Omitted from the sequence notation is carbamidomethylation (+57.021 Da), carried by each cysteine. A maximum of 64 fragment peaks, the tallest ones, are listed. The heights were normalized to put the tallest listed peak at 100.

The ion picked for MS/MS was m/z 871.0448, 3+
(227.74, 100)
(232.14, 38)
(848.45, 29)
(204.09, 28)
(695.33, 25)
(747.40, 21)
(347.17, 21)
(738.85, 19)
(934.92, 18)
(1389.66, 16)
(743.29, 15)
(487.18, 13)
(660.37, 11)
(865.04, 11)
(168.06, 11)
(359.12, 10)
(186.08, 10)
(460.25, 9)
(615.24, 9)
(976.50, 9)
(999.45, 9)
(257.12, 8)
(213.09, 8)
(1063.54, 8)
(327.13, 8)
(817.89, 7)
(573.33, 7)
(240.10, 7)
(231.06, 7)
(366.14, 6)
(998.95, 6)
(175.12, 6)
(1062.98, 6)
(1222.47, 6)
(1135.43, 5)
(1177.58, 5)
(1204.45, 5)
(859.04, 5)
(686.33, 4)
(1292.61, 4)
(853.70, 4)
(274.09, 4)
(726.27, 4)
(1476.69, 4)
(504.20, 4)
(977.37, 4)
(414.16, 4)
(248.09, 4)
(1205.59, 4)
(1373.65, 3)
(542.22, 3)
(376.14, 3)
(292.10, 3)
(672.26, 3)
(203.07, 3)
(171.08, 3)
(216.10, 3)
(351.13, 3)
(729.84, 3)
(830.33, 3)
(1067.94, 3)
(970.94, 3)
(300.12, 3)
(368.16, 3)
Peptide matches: {"DDQQQGASM[Oxidation]GTSPDNSQTSSLIDGR": "high, 99%"}
PTMs: oxidation on M9; Formula: C100H163N33O47S; Calculated mass: 2610.1100 Da; Precursor mass error: +1.0 ppm; Cleavages seen: 22 of 24; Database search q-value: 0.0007; Order taken from the database: G10-T11
Peak assignments: 175.12 = y1; 232.14 = y2; 347.17 = y3; 460.25 = y4; 573.33 = y5; 660.37 = y6; 747.40 = y7; 848.45 = y8; 976.50 = y9; 1063.54 = y10; 1177.58 = y11; 1292.61 = y12; 1389.66 = y13; 695.33 = y13²⁺; 1476.69 = y14; 738.85 = y14²⁺; 817.89 = y16²⁺; 934.92 = y18²⁺; 998.95 = y20²⁺; 1062.98 = y21²⁺; 231.06 = b2; 359.12 = b3; 487.18 = b4; 615.24 = b5; 672.26 = b6; 743.29 = b7; 830.33 = b8; 1135.43 = b11; 1222.47 = b12; 686.33 = y13-H2O²⁺; 729.84 = y14-H2O²⁺; 726.27 = b7-NH3; 1204.45 = b12-H2O; 203.07 = a2; 865.04 = parent-H2O³⁺; 213.09 = int. PD; 216.10 = int. SQ; 257.12 = int. QQ; 292.10 = int. SM[Oxidation]G; 300.12 = int. SPD; 327.13 = int. PDN; 414.16 = int. SPDN; 542.22 = int. PDNSQ; 999.45 = y20²⁺+i

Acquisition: Digestion enzyme: trypsin. The peptide ions were fragmented by HCD.